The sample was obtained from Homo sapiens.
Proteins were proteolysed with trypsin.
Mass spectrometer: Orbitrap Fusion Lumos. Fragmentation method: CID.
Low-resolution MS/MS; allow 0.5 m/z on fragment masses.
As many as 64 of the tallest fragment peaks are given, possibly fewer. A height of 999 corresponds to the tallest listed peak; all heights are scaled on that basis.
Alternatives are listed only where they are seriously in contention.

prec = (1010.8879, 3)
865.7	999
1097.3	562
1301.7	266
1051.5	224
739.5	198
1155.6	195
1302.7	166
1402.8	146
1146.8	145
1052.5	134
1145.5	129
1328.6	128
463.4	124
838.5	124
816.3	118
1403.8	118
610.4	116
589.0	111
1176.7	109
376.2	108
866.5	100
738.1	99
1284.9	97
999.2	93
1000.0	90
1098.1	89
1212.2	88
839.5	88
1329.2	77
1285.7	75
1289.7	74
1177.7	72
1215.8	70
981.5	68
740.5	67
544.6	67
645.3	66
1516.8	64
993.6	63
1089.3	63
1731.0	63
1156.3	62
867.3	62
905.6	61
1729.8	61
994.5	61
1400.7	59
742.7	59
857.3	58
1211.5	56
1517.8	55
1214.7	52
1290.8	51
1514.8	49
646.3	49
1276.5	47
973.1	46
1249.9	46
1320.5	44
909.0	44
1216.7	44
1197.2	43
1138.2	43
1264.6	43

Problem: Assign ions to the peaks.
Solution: 376.2 y1 +K(+229.16), 463.4 y2 +S, 610.4 y3 +F, 739.5 y4 +E, 838.5 y5 +V, 1051.5 y7 +NV, 1214.7 y8 +Y, 1301.7 y9 +S, 1400.7 y10 +V, 1514.8 y11 +N, 1145.5 y18(2+), 905.6 b7, 1176.7 b10 +SLA, 589.0 b10(2+), 1289.7 b11 +L, 1402.8 b12 +L, 1516.8 b13 +N, 816.3 b14(2+) +N, 865.7 b15(2+) +V, 909.0 b16(2+) +S, 1097.3 b19(2+) +YNV, 1146.8 b20(2+) +V, 1284.9 b22(2+) +EF, 1328.6 b23(2+) +S, 981.5 b17-H2O(2+), 740.5 y4 iso1, 1052.5 y7 iso1, 1177.7 b10 iso1, 1290.8 b11 iso1, 1302.7 y9 iso1, 1403.8 b12 iso1, 1517.8 b13 iso1

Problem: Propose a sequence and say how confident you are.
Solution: (+229.16)-DAGLGVYSLALLNNVSYNVVEFSK(+229.16), probability 99%

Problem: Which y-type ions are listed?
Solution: y1, y2, y3, y4, y5, y7, y8, y9, y10, y11 and y18.

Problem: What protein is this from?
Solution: Cleavage and polyadenylation specificity factor subunit 2 (CPSF2, Q9P2I0), residues 258 to 281.